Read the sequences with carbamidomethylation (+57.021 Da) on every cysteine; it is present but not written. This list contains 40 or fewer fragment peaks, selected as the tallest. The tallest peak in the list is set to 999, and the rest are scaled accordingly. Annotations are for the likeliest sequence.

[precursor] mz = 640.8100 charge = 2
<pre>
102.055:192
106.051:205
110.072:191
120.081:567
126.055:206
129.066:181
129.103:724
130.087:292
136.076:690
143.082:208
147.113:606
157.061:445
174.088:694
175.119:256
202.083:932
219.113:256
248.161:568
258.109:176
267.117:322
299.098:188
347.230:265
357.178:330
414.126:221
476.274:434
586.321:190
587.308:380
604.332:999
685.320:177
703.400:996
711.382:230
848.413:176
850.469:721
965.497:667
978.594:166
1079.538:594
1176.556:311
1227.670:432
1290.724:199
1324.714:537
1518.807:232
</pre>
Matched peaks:
147.113	y1 +K
248.161	y2 +T
347.230	y3 +V
476.274	y4 +E
604.332	y5 +Q
703.400	y6 +V
850.469	y7 +F
965.497	y8 +D
1079.538	y9 +N
202.083	b2 +NS
129.103	y1-H2O
130.087	y1-NH3
586.321	y5-H2O
587.308	y5-NH3
299.098	b3-NH3
414.126	b4-NH3
174.088	a2
258.109	int QE
357.178	int VQE
102.055	imm E
120.081	imm F
Leading candidate: NSNDFVQEVTK (almost certain, 99%)
Mods: none; Molecular formula: C54H85N15O21; Precursor error: +0.8 ppm; Share of listed intensity explained: 66%; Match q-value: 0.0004; Taxon: Trypanosoma brucei; Precursor neutral mass: 1279.605 Da; Order not fixed by the main ion series: N1-S2

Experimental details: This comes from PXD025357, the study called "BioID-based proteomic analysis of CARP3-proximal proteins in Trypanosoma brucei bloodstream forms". Sample source (organism): Trypanosoma brucei. Conditions of this sample: material: cells; time: bloodstream form. Proteins were digested with trypsin. For these measurements the instrument was Q Exactive. The peak lists were processed by MaxQuant, which moves fragments of known charge to their 1+ m/z.